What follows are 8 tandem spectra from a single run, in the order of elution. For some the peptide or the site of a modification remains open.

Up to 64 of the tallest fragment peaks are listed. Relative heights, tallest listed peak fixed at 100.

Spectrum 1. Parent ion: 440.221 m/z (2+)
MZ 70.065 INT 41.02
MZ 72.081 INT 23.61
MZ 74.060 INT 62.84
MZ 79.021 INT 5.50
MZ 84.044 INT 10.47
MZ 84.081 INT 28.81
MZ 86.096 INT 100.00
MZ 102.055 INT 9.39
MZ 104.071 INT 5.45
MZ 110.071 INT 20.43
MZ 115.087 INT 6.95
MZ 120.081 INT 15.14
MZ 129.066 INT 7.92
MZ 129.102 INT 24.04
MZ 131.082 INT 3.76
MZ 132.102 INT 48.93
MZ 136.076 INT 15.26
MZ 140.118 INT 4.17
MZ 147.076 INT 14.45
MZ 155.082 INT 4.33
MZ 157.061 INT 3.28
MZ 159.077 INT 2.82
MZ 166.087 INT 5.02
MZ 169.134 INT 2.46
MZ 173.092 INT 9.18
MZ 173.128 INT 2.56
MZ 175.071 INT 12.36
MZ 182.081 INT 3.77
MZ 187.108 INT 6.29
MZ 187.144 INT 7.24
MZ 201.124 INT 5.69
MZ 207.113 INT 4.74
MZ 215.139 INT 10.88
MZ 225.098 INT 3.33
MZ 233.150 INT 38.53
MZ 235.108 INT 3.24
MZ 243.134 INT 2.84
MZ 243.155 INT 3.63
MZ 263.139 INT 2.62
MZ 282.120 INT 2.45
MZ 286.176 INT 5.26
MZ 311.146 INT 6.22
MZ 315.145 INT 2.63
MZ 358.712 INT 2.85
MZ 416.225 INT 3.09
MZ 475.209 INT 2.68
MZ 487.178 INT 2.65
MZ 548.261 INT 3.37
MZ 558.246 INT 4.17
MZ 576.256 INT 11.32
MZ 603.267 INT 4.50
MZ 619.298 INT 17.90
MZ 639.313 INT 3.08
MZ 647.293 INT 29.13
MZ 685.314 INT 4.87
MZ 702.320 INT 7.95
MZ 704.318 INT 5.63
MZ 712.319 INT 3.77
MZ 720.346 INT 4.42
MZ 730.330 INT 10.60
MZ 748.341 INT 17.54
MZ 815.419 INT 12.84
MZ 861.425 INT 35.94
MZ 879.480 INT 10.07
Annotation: y1 at 132.102, y2 at 233.150, b2 at 159.077, b5 at 475.209, b6 at 576.256, b7 at 647.293, b8 at 748.341, y2-H2O at 215.139, y3-H2O at 286.176, b6-H2O at 558.246, b7-H2O^2 at 315.145, b8-H2O at 730.330, a2 at 131.082, a6 at 548.261, a7 at 619.298, a8 at 720.346, imm T at 74.060, imm L/I at 86.096
Possible identities:
1. SARGCTATL (strong, 90%)
Calculated mass: 878.4280 Da | Backbone bonds with an ion: 5 of 8 | Species: Homo sapiens

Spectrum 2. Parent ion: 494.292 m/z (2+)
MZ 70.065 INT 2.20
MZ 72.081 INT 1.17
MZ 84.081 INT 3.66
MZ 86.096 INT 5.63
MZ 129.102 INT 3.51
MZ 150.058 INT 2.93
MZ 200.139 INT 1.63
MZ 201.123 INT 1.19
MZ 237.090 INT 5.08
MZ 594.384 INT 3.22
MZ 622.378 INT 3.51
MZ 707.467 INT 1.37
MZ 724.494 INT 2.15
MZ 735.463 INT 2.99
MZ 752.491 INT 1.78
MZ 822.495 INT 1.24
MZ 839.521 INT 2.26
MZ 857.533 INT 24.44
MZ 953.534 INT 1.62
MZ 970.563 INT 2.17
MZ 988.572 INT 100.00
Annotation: no assignments
Possible identities: no confident match

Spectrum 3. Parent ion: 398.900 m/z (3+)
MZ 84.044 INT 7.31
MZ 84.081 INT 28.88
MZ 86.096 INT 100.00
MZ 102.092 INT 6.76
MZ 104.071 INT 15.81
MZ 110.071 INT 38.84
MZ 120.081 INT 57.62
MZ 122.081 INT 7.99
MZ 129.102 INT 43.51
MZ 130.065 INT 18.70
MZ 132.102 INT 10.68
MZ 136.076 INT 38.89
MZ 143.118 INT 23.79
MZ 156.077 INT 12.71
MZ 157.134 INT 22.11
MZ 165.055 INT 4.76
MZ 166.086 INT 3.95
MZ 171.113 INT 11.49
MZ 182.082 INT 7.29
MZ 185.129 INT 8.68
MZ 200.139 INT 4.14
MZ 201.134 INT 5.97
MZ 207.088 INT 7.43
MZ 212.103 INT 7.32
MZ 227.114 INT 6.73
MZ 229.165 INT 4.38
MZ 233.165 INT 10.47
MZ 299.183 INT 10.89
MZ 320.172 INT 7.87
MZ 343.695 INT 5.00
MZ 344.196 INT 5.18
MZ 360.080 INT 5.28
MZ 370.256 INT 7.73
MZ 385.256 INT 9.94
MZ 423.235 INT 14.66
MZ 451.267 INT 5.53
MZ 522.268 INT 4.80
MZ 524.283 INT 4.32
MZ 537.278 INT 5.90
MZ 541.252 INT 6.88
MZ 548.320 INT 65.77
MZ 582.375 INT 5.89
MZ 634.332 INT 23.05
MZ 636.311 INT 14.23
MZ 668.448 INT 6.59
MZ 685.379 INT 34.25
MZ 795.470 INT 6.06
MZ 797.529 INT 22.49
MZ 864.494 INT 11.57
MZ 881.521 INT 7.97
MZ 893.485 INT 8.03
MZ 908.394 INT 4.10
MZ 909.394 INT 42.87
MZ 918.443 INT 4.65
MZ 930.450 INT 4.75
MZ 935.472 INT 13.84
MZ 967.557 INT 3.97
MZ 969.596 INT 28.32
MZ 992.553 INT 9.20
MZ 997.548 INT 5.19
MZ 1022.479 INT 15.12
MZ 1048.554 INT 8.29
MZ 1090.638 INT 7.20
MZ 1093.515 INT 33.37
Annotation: y1 at 132.102, b2 at 171.113, b8 at 864.494, b9 at 992.553, y2-H2O at 185.129, a2 at 143.118, int(VTLH) at 451.267, imm Q-NH3 at 84.044, imm K-NH3 at 84.081, imm L/I at 86.096, imm H at 110.071
Possible identities:
1. VAKDVTLHQAL (moderate, 65%)

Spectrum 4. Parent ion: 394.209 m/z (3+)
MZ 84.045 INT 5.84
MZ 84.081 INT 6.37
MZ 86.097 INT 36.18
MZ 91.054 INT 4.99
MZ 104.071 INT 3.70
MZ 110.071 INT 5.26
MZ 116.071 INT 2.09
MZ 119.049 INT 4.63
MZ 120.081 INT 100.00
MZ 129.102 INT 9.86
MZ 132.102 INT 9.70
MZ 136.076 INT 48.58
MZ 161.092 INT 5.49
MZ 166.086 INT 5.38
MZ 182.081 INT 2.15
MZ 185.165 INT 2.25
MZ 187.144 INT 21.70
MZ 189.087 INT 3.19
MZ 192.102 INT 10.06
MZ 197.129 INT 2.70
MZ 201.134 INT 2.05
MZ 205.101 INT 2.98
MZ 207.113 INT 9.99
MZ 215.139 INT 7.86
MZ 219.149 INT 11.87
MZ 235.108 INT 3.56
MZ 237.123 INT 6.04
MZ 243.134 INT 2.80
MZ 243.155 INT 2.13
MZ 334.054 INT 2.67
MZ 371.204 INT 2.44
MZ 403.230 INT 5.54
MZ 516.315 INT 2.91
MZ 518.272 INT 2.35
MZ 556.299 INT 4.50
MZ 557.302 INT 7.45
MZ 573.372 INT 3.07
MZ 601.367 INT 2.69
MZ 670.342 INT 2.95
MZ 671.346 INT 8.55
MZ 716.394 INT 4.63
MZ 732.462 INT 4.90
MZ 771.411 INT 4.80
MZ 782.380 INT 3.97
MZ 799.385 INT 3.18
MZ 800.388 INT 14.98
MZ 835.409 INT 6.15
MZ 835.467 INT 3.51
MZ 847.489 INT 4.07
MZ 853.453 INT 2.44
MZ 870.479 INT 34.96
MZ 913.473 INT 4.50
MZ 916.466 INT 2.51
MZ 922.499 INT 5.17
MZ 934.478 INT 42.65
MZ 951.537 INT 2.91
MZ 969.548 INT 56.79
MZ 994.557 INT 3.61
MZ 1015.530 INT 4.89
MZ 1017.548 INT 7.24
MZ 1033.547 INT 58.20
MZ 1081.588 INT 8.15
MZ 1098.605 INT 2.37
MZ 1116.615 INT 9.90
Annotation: y3 at 403.230, y4 at 516.315, y8 at 1033.547, b4 at 518.272, y7-CH4SO at 870.479, y8-CH4SO at 969.548, y8-H2O at 1015.530, a2 at 219.149, int(VRD) at 371.204, imm E-H2O at 84.045, imm L/I at 86.097, imm F at 120.081
Possible identities:
1. FVRDM(ox)IREV (very strong, 99%)
Calculated mass: 1179.6070 Da | Backbone bonds with an ion: 4 of 8 | Species: Homo sapiens

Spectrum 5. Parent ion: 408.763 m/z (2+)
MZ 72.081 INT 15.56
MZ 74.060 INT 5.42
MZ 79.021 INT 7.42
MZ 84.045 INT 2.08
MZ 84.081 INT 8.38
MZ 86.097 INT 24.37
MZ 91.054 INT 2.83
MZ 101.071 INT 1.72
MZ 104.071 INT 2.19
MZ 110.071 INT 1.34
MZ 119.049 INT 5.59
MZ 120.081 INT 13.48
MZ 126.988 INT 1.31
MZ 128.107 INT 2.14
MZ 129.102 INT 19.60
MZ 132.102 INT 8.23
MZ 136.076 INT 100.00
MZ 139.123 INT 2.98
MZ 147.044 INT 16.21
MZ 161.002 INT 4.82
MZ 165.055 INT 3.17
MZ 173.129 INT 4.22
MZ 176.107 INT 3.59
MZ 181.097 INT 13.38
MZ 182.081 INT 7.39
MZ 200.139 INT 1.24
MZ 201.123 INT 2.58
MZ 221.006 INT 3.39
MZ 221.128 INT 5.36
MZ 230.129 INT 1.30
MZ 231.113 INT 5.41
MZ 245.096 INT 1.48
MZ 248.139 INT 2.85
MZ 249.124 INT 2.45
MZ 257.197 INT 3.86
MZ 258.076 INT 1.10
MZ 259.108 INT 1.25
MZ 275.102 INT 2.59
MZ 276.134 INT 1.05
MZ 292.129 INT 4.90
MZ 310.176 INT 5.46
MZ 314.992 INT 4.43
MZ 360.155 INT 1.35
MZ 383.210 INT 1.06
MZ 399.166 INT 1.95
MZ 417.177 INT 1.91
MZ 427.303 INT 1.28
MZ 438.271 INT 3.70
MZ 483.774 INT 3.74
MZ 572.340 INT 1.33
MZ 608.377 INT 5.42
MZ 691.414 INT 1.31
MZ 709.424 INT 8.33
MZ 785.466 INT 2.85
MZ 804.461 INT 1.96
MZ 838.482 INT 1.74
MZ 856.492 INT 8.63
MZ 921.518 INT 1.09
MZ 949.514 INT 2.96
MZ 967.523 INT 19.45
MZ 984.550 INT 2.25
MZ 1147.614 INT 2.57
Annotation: no assignments
Possible identities: unknown

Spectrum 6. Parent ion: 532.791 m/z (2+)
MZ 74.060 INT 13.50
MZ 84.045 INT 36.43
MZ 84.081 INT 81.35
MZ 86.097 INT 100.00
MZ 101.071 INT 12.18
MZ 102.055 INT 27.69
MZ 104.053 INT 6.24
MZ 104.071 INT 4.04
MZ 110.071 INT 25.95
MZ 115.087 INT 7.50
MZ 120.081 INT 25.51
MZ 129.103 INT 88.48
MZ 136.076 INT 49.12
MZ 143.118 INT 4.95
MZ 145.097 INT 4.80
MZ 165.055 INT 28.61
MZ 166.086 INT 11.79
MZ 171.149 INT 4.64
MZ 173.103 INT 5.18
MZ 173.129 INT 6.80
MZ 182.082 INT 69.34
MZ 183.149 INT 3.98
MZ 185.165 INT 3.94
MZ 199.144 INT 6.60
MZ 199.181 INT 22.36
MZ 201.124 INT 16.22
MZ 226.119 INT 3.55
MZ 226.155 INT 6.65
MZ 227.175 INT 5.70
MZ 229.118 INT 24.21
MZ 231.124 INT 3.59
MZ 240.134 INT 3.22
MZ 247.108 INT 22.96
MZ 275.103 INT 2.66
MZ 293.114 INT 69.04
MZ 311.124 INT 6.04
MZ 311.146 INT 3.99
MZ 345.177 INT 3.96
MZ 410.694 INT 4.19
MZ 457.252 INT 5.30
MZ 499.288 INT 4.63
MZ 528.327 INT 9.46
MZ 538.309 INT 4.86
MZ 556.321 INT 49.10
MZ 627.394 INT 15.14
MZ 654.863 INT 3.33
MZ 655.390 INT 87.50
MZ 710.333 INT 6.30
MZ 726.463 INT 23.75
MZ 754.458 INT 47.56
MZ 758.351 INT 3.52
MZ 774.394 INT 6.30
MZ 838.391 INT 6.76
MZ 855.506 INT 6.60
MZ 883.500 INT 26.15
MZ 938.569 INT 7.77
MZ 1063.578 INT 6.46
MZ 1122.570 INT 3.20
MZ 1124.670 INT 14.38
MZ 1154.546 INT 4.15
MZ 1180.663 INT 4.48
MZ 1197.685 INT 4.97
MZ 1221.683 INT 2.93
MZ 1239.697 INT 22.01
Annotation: y1 at 182.082, y2 at 311.124, b4 at 457.252, b5 at 556.321, b6 at 655.390, b7 at 754.458, b8 at 883.500, y2-H2O at 293.114, b5-H2O at 538.309, a5 at 528.327, a6 at 627.394, a7 at 726.463, a8 at 855.506, imm T at 74.060, imm E-H2O at 84.045, imm Q at 101.071, imm E at 102.055, imm Y at 136.076
Possible identities:
1. RAQTVVVEY (strong, 95%)
Calculated mass: 1063.5662 Da | Backbone bonds with an ion: 5 of 8 | Species: Homo sapiens

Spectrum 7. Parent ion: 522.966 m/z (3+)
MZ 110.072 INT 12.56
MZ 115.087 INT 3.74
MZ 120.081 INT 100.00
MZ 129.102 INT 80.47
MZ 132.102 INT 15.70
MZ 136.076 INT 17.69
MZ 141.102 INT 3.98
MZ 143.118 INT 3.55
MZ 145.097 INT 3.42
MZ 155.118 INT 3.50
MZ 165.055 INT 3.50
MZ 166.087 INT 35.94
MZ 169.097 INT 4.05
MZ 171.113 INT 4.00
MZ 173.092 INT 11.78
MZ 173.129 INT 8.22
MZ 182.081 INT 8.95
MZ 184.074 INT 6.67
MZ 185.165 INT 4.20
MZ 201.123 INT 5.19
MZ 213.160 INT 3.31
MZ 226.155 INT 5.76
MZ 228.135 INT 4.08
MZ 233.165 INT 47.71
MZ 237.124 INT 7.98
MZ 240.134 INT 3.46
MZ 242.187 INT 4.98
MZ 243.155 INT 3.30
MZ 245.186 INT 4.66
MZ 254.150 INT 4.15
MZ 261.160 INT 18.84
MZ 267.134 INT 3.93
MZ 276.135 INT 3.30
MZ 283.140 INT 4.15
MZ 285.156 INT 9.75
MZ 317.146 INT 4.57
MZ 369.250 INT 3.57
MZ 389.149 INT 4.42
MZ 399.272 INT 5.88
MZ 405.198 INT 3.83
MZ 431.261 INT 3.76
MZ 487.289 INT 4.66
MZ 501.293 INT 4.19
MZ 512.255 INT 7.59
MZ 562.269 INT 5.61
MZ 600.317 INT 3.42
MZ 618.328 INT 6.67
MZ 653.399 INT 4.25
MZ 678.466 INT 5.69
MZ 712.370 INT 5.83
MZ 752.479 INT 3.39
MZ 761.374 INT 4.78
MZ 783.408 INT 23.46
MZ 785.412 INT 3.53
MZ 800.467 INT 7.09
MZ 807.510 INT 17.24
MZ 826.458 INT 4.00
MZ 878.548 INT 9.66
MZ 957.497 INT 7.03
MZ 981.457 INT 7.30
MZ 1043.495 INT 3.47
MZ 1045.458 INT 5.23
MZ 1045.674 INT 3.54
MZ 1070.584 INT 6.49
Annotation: y2 at 173.092, y8 at 826.458, y9 at 957.497, y10 at 1070.584, b2 at 171.113, b3 at 285.156, a2 at 143.118, imm H at 110.072, imm F at 120.081
Possible identities:
1. LGNLVLMGALHFKPG (moderate, 65%)

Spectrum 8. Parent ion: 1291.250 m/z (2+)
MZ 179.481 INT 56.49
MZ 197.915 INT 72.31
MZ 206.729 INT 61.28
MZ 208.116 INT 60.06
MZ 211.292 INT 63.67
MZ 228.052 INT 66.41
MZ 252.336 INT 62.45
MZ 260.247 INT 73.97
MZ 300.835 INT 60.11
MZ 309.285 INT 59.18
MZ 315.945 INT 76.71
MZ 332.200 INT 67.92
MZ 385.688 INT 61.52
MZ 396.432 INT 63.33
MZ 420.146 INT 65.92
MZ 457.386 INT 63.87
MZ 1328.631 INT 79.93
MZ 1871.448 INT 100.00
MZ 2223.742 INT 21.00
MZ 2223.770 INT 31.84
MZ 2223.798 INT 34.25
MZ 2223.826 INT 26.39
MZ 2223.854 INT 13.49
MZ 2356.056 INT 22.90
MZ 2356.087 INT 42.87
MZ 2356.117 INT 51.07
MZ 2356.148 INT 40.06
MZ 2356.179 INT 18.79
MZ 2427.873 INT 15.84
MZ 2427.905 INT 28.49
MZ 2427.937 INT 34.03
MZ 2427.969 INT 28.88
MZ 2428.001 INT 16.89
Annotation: no assignments
Possible identities: unassigned

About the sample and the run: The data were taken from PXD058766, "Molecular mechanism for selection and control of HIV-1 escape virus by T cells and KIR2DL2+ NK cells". Species listed for the study: Homo sapiens and Human immunodeficiency virus 1. The study examines how HLA-C*12:02-restricted CD8+ T cells select an HIV-1 Pol escape mutant (PolV472A) and how KIR2DL2+ NK cells recognise cells infected with it. HLA class I immunopeptidomes were profiled from CD4.221-C*12:02 cells infected with wild-type NL4-3 or the PolV472A mutant virus, each sample split into odd and even HPLC fraction pools. HLA class I-peptide complexes immunoprecipitated with W6/32 from infected cells, acid-eluted, RP-HPLC pre-fractionated into odd/even pools; nanoLC C18 60 min gradient, Q Exactive HF-X DDA, HCD. Sample details: strain: CD4.221-C*12:02; material: B lymphoblastoid cells; treatment: HIV-1 NL4-3 PolV472A infection; genotype: virus Pol V472A mutant; time: 3 days post infection; extract: HLA class I peptides (W6/32 immunoprecipitation); fraction: even fraction pool. There was no protease digestion in this experiment.